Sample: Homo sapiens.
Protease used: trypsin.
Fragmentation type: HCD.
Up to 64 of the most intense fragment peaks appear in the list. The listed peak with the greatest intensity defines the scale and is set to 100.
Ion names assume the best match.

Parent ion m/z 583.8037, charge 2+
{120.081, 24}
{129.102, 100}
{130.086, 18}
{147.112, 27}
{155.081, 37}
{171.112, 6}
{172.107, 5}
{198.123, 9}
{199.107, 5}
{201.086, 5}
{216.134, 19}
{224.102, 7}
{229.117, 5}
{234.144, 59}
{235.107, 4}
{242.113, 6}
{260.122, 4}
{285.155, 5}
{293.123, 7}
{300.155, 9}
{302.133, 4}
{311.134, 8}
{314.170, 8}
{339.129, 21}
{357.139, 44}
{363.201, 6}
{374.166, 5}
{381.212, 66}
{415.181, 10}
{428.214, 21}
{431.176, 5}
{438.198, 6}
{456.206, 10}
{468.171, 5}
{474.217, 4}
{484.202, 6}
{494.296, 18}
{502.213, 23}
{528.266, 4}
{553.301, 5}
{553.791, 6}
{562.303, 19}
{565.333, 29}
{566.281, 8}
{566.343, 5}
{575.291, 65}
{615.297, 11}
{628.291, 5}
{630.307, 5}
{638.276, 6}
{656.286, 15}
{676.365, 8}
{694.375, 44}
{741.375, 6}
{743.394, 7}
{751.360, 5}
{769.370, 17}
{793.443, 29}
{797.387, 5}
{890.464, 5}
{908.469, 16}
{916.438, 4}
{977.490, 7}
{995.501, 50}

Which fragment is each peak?
147.112	y1 +K
234.144	y2 +S
381.212	y3 +F
494.296	y4 +I
565.333	y5 +A
694.375	y6 +E
793.443	y7 +V
908.469	y8 +D
995.501	y9 +S
172.107	b1 +[+43.0058]-K
374.166	b3 +SD
129.102	y1-18
130.086	y1-17
216.134	y2-18
363.201	y3-18
676.365	y6-18
890.464	y8-18
977.490	y9-18
242.113	b2-17
357.139	b3-17
456.206	b4-17
656.286	b6-17
769.370	b7-17
916.438	b8-17
575.291	precursor-17^2+
201.086	internal EA
229.117	internal VE
235.107	internal FS
300.155	internal VEA
302.133	internal SDV
314.170	internal EAI
415.181	internal DVEA
431.176	internal SDVE
120.081	immonium F

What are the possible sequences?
{"[+43.0058]-KSDVEAIFSK": "very strong"}

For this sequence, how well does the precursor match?
Using the theoretical m/z of 583.8062, one obtains an error of -4.3 ppm.

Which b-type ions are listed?
b1 and b3.